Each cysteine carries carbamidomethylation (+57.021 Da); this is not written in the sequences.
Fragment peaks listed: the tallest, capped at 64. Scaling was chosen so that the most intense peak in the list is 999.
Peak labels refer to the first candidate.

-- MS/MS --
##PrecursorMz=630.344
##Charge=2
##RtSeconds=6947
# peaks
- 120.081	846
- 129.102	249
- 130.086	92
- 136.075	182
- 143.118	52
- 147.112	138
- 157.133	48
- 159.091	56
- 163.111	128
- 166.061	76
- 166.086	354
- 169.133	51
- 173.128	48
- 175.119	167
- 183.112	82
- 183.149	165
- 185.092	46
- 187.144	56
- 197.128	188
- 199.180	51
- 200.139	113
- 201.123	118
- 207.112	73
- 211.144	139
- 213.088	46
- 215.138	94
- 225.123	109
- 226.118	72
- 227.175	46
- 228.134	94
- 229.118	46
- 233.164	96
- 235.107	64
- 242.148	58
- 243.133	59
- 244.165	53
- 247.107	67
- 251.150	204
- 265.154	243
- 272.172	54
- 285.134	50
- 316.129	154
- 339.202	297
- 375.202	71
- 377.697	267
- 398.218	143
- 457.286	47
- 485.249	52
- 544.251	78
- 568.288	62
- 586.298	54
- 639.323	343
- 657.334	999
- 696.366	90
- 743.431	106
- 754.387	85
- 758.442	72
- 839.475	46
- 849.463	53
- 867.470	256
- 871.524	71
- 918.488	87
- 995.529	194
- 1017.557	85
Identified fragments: imm. F 120.08; y1 166.09; int. PI-CO 183.15; int. QV-CO 200.14; int. FS-CO 207.11; int. PI 211.14; int. QV 228.13; int. FS 235.11; int. IQ 242.15; b2 251.15; y2 265.15; int. HF 285.13; int. PIQ 339.20; y3-H2O 375.20; b7++ 377.70; b3 398.22; b4 485.25; b5-H2O 568.29; b5 586.30; b6-H2O 639.32; b6 657.33; b7 754.39; a8 839.48; b8-H2O 849.46; b8 867.47; b9 995.53
Best candidate: IHFSTAPIQVF - very strong
Mods: none | Formula: C61H90N14O15 | Monoisotopic mass: 1258.6710 Da | Matched intensity: 61% | Protein's organism: Homo sapiens | Order taken from the database: I1-H2

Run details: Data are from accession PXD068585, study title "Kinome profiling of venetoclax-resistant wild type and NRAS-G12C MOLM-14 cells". Taxonomy: Homo sapiens. The study asks how acute myeloid leukemia cells become resistant to venetoclax and gilteritinib, with RAS pathway stimulation as the suspected cause. Kinome profiling by multiplexed kinase inhibitor bead enrichment compared MOLM-14 cells with wild type or G12C-mutant NRAS, either treatment-naive or venetoclax resistant. The digest was prepared with trypsin. Instrument: Q Exactive HF (fragmentation by HCD).